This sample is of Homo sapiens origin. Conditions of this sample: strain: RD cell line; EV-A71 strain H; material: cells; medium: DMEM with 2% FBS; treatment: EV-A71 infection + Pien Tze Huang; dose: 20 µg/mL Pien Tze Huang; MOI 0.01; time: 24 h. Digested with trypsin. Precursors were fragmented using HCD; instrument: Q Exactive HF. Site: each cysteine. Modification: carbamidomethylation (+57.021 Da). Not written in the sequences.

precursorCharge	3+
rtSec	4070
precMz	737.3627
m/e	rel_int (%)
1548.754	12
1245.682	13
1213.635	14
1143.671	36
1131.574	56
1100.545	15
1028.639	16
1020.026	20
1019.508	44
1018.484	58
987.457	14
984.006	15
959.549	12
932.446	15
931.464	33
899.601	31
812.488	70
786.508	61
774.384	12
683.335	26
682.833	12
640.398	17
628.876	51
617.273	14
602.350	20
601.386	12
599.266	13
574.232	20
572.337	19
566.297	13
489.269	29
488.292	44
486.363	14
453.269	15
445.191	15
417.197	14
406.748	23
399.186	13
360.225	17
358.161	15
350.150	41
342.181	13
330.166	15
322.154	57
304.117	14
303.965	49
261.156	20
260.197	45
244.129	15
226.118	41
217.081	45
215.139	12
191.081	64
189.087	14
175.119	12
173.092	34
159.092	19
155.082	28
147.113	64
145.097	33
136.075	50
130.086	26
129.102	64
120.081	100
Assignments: 120.08: immonium F | 136.08: immonium Y | 159.09: immonium W | 175.12: y1 | 322.15: a2 | 330.17: int(EIS) | 350.15: b2 | 417.20: int(ISDT) | 445.19: int(EISD) | 774.38: y13²⁺ | 1018.48: y8 | 1131.57: y9
Best match: YWAEISDTIISGTFHQWR
How sure: 0.90
Mods: none
Formula: C103H144N26O29
Intensity explained: 24%
Bond coverage: 5 of 17
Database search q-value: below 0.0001
Species: Homo sapiens
Neutral mass: 2209.066 Da
Stretches of unproven order: Y1-W2, A3-I5, S6-I9, S11-W17
Probably co-isolated: ATAFNEQVDKFFPLIEVNK (3+), giving 147.11: y1 | 173.09: b2 | 244.13: b3 | 261.16: y2 | 360.23: y3 | 489.27: y4 | 602.35: y5 | 812.49: y7